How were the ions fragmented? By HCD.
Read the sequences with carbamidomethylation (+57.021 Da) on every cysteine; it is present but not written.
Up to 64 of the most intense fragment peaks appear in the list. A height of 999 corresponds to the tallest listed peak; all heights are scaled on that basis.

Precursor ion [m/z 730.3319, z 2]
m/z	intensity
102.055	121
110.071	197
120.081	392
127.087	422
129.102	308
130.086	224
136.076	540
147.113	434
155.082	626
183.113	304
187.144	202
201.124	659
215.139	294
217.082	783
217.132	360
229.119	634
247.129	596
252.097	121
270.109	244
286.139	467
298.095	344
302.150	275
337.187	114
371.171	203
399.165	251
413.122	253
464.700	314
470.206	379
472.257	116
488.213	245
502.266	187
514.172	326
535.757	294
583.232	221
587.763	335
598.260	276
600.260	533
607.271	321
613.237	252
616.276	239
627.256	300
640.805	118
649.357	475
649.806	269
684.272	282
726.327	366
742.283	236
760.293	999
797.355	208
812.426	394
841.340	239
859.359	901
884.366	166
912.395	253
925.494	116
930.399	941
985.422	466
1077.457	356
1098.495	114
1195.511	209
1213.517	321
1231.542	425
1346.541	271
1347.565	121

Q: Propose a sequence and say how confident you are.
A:
* LDGPFAVCHDTLD, 99%

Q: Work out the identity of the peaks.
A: {"y6": 760.293, "y8": 930.399, "y7": 859.359, "int. DT": 217.082, "a2": 201.124, "b2": 229.119, "int. GP": 155.082, "y2": 247.129, "y5": 600.260, "b3": 286.139, "y11": 1231.542, "int. GP-CO": 127.087, "imm F": 120.081, "y9": 1077.457, "int. CH": 298.095, "y10²⁺": 587.763, "int. CHDT": 514.172, "b11²⁺": 607.271, "b11": 1213.517, "int. TL": 215.139, "b11-H2O²⁺": 598.260, "int. GPF": 302.150, "int. CHD": 413.122, "y8-H2O": 912.395, "int. DGP": 270.109, "y7-H2O": 841.340, "y11²⁺": 616.276, "y6-H2O": 742.283, "b11-H2O": 1195.511, "int. TL-CO": 187.144, "imm H": 110.071}

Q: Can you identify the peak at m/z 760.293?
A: It is y6 at m/z 760.293: the last 6 residues (CHDTLD), charge 1+.

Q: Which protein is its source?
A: IgGFc-binding protein (FCGBP, Q9Y6R7), residues 680 to 692.